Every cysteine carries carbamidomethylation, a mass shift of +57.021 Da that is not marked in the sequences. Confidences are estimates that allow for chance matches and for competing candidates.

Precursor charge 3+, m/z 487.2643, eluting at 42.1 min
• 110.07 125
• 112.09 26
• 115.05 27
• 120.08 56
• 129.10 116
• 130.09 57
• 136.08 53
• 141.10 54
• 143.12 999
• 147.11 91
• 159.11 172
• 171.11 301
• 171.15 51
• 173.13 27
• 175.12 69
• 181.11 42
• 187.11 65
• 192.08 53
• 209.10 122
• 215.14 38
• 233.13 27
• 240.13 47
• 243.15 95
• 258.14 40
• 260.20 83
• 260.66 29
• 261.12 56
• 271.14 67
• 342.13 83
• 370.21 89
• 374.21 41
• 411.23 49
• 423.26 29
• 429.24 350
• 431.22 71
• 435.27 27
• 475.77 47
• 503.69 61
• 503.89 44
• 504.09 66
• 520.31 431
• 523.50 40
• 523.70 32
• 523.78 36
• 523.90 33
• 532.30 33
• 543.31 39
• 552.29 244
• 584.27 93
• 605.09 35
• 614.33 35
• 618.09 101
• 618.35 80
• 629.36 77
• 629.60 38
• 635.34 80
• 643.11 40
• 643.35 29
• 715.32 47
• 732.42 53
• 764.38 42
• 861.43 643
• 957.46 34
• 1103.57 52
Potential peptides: {"AVSVK(+114.04)PEDPYLK": "very high, 99%"}
Modifications: a diglycine remnant of ubiquitin on K5; Calculated mass: 1458.7718 Da; Measured neutral mass: 1458.771 Da; Order not fixed by the main ion series: A1-V2
Interpreted peaks: 129.10 -> y1-H2O; 130.09 -> y1-NH3; 136.08 -> imm(Y); 143.12 -> a2; 147.11 -> y1; 159.11 -> internal VS-CO; 171.11 -> b2; 187.11 -> internal VS; 233.13 -> internal PY-CO; 240.13 -> b3-H2O; 258.14 -> b3; 260.20 -> y2; 260.66 -> y4++; 261.12 -> internal PY; 342.13 -> internal PED; 374.21 -> internal PYL; 411.23 -> internal SVK(+114.04)-H2O; 423.26 -> y3; 429.24 -> internal SVK(+114.04); 431.22 -> y7++; 520.31 -> y4; 552.29 -> y8++; 584.27 -> internal K(+114.04)PED; 635.34 -> y5; 715.32 -> internal PEDPYL; 764.38 -> y6; 861.43 -> y7; 1103.57 -> y8

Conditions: The sample derives from Mus musculus. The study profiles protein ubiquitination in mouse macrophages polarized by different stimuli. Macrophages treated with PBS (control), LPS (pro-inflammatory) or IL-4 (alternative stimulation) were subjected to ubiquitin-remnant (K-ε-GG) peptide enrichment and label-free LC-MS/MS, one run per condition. Experimental condition: material: macrophages; treatment: lipopolysaccharide; extract: K-ε-GG ubiquitin remnant peptide enrichment. The digesting enzyme was trypsin. Acquisition: HCD on Q Exactive.